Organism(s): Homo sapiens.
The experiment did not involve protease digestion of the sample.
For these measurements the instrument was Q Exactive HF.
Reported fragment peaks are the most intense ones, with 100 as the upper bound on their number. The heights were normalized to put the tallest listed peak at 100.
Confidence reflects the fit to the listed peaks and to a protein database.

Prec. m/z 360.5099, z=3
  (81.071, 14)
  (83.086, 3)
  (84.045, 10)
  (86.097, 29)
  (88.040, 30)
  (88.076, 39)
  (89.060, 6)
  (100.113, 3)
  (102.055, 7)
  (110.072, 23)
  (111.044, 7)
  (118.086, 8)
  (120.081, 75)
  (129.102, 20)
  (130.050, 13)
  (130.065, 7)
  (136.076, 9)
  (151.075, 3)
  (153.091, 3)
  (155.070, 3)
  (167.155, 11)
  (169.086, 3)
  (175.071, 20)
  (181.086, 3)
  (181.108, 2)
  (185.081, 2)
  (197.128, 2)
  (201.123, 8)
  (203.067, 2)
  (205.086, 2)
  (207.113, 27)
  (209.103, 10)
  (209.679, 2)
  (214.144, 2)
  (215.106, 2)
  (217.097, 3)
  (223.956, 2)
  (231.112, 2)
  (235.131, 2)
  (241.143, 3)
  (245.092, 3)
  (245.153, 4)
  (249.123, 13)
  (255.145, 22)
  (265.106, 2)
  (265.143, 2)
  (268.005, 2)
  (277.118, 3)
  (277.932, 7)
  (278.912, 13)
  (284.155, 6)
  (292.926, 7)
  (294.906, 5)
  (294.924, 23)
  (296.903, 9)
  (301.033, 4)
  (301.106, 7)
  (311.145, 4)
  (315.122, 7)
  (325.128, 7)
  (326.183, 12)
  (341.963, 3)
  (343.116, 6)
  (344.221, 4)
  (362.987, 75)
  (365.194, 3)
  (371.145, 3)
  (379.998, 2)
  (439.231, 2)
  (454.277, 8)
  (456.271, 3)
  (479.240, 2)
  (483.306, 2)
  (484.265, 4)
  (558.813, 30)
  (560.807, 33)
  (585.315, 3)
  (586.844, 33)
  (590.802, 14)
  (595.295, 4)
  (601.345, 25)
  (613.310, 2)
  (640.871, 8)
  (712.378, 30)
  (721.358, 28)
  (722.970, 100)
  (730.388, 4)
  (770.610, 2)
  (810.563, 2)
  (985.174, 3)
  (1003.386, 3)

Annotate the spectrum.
[(118.086, "y1"), (255.145, "y2"), (326.183, "y3"), (454.277, "y4"), (601.345, "y5"), (730.388, "y6"), (439.231, "y7(2+)"), (203.067, "b2"), (712.378, "y6-H2O"), (88.040, "a1"), (175.071, "a2"), (484.265, "int. FKAH"), (84.045, "imm(E-H2O)"), (102.055, "imm(E)"), (110.072, "imm(H)"), (120.081, "imm(F)")]

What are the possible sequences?
DSFEFKAHV
How sure: 99%